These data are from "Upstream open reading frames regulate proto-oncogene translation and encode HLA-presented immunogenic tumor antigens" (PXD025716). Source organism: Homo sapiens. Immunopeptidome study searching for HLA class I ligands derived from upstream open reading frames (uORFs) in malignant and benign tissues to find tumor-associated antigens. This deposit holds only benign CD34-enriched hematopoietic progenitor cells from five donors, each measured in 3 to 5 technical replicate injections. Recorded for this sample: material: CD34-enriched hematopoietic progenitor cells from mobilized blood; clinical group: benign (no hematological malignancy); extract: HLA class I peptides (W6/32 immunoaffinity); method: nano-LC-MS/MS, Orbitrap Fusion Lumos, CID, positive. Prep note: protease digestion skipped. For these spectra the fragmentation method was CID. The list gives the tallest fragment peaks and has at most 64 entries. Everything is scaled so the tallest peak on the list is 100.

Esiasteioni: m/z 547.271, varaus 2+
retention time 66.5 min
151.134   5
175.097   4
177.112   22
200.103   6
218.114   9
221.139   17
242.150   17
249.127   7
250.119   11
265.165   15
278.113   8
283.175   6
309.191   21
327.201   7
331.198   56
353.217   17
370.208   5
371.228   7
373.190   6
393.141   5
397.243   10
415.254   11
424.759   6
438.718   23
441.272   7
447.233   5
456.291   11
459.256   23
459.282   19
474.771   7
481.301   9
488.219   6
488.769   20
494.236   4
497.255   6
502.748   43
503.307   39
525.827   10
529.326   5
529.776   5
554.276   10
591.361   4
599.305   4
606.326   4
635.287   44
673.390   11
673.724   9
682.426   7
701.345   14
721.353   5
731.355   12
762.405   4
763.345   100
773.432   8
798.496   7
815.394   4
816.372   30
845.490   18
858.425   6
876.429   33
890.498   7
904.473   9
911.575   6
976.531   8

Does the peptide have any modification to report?
No modification to report.

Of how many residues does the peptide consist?
Its length is 9 residues.

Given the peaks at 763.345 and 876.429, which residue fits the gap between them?
Here the gap is 113.084, a match for leucine or isoleucine (L/I) with its residue mass of 113.084.

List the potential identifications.
MLQDFQIQA 99%

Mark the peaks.
200.103  y2-H2O
218.114  y2
331.198  y3
370.208  internal-QIQ
373.190  b3
459.256  y4
488.219  b4
606.326  y5
635.287  b5
721.353  y6
763.345  b6
858.425  b7-H2O
876.429  b7
Probable co-eluting peptide: NYDFGPIHM (2+), giving b2 278.113, b3 393.141, y4 497.255, y5 554.276, y6 701.345, y7 816.372